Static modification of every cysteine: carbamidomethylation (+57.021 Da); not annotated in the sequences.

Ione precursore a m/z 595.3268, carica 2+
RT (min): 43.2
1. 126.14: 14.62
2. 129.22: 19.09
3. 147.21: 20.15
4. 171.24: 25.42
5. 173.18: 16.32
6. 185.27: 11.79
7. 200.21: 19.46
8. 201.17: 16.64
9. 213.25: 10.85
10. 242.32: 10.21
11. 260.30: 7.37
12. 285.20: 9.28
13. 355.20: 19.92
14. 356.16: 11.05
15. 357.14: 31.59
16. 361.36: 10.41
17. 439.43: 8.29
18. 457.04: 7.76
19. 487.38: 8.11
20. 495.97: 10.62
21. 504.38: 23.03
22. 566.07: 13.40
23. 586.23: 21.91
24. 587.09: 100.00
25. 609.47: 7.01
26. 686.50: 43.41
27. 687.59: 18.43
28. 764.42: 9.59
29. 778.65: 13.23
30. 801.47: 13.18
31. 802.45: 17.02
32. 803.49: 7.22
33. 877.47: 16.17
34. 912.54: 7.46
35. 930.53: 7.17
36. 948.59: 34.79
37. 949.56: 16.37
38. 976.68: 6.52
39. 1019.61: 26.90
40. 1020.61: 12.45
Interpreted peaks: y1-H2O 129.22; y1 147.21; b1 171.24; b2 242.32; y2 260.30; y3 361.36; b8-H2O++ 457.04; b4-NH3 487.38; b4 504.38; prec-H2O++ 586.23; y6 686.50; y6 isotope 687.59; y7 801.47; b8-H2O 912.54; y8 948.59; y8 isotope 949.56; y9 1019.61; y9 isotope 1020.61
Putative peptide: (ac)-KAFDPVETIK
Est. probability: 90%
Close rivals: none
Mods: acetylation on the N-terminus
Molecular formula: C55H88N12O17
Share of listed intensity explained: 46%
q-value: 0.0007

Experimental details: Organism(s): Arabidopsis thaliana. Affinity purification-mass spectrometry was used to identify proteins interacting with the Arabidopsis histone H3K4 methyltransferase SDG2 and the COMPASS-like subunit S2Lb. Immunoprecipitates from myc-SDG2 and S2Lb-GFP expressing seedlings were compared with wild-type seedling controls across biological replicates. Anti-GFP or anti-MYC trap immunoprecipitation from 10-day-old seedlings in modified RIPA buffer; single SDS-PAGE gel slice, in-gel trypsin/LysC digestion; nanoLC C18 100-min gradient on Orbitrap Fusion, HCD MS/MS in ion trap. Sample conditions: material: seedlings; time: 10 days old. Protease for the digest: trypsin. Source instrument: Orbitrap Fusion. Expect fragment mass errors of up to 0.5 m/z.